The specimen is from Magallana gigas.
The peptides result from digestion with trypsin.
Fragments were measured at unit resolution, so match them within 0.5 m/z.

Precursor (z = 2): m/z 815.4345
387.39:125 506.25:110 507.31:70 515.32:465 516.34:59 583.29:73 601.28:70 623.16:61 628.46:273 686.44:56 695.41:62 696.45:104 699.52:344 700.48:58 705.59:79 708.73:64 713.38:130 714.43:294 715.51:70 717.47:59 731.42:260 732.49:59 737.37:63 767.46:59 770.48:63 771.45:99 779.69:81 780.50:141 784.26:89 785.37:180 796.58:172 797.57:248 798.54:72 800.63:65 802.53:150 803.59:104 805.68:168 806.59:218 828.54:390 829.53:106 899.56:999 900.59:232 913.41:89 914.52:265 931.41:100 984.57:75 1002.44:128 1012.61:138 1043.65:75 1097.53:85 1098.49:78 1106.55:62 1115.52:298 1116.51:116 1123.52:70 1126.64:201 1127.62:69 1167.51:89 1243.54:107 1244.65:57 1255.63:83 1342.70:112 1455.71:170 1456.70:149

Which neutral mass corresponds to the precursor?
It comes to 1628.854 Da, via (m/z − 1.00728) × 2.

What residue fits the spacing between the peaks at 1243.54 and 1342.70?
Between the peaks lies a gap of 99.16, matching valine (V), for which the residue mass is 99.07.

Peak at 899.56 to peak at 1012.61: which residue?
The spacing comes out at 113.05. That corresponds to leucine or isoleucine (L/I), residue mass 113.08.

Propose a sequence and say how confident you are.
#1 AMATENIAEALQVIR [99%]

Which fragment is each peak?
ion	m/z
y3	387.39
y4	515.32
y4 isotope	516.34
b6-NH3	601.28
y5	628.46
y6	699.52
y6 isotope	700.48
y13-H2O 2+	705.59
b7-H2O	713.38
y13 2+ or b7-NH3	714.43
b7	731.42
b7 isotope	732.49
b8-NH3	785.37
b8	802.53
prec-H2O 2+	806.59
y7	828.54
y7 isotope	829.53
y8	899.56
y8 isotope	900.59
b9-H2O	913.41
b9-NH3	914.52
b9	931.41
b10-H2O	984.57
b10	1002.44
y9	1012.61
b11-H2O	1097.53
b11	1115.52
b11 isotope	1116.51
y10	1126.64
y10 isotope	1127.62
b12	1243.54
b12 isotope	1244.65
y11	1255.63
b13	1342.70
b14	1455.71
b14 isotope	1456.70

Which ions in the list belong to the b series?
b7, b8, b9, b10, b11, b12, b13 and b14.